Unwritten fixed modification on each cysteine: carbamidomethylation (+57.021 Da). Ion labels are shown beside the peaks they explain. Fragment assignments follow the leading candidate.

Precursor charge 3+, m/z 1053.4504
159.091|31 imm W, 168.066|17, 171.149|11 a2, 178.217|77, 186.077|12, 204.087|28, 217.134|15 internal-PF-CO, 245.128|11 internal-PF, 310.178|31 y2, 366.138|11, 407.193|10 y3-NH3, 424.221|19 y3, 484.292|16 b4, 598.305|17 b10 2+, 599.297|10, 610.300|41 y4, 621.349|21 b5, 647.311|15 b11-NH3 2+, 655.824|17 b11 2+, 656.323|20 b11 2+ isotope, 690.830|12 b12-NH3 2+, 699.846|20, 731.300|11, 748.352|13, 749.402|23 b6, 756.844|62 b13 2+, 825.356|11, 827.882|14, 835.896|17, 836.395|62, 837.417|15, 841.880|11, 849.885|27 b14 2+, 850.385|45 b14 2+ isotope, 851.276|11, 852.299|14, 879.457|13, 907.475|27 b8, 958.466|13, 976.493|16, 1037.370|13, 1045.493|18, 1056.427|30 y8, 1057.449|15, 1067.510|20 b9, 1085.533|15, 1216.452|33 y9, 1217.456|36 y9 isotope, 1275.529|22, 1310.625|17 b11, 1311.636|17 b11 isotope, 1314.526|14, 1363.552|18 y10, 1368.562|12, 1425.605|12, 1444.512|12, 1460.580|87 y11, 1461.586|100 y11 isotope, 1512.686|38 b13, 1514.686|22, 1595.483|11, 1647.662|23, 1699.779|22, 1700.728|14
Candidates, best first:
* VVERHQSACKDSDWPFCSDEDWNYK 99%
PTMs: only the fixed ones | Formula: C136H192N38O46S2 | Theoretical neutral mass: 3157.3294 Da | Mass error: -0.0 ppm | Explained intensity: 58% | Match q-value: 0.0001 | Source protein: Fibrinogen alpha chain (FGA, F6UZ60) | Observed mass: 3157.329 Da | Residues the ladder does not order: V1-R4, S7-A8, S12-D13, S18-D21, Y24-K25

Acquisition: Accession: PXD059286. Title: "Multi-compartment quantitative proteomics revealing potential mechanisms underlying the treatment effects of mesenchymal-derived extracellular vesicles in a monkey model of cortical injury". Species sampled: Macaca mulatta. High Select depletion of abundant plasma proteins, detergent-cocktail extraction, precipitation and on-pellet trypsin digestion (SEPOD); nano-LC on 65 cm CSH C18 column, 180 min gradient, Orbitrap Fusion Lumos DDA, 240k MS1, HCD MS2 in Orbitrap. The proteins were cleaved with trypsin. Instrument = Orbitrap Fusion Lumos; fragmentation = HCD.